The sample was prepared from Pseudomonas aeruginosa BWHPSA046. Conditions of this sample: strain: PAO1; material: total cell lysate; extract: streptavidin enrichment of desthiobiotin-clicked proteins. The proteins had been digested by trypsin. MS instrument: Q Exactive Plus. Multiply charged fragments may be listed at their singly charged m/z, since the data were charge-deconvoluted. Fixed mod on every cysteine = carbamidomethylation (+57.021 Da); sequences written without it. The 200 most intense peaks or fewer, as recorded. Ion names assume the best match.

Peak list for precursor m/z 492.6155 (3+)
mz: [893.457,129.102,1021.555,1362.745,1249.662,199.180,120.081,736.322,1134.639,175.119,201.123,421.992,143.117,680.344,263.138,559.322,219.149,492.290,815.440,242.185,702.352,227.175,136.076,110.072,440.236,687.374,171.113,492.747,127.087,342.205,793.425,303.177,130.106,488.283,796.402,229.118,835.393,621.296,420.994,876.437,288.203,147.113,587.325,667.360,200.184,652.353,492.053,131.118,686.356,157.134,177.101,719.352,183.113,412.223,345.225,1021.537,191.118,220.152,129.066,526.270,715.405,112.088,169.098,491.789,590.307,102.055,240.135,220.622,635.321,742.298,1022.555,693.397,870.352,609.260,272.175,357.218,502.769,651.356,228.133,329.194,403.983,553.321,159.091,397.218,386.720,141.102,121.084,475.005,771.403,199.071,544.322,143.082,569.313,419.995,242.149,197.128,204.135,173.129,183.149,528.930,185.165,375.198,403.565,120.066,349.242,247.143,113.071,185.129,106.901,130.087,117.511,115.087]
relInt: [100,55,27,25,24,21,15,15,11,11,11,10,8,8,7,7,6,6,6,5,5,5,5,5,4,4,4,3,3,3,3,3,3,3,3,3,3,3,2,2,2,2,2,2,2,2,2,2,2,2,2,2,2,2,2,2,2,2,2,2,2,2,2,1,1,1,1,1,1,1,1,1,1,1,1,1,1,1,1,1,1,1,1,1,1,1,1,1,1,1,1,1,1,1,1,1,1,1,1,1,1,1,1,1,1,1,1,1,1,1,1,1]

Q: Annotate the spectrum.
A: 102.06 imm E, 110.07 imm H, 112.09 imm R-NH3, 175.12 y1, 199.18 a2, 200.18 a2 iso1, 201.12 int LD-CO, 220.62 y3++, 227.18 b2, 228.13 int NL, 229.12 int LD, 242.19 int IK, 303.18 y2, 342.21 b3, 440.24 y3, 502.77 y8-NH3++, 553.32 y4, 587.33 b10++, 651.36 b11++, 667.36 y5, 796.40 y6, 876.44 y7-NH3, 893.46 y7, 1021.56 y8, 1022.56 y8 iso1, 1134.64 y9, 1249.66 y10, 1362.75 y11

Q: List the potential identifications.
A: ILDIKPENLHQR
Conf.: 0.99

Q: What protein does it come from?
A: Fructose-1,6-bisphosphatase class 1 (fbp, Q9HU73), residues 305 to 316.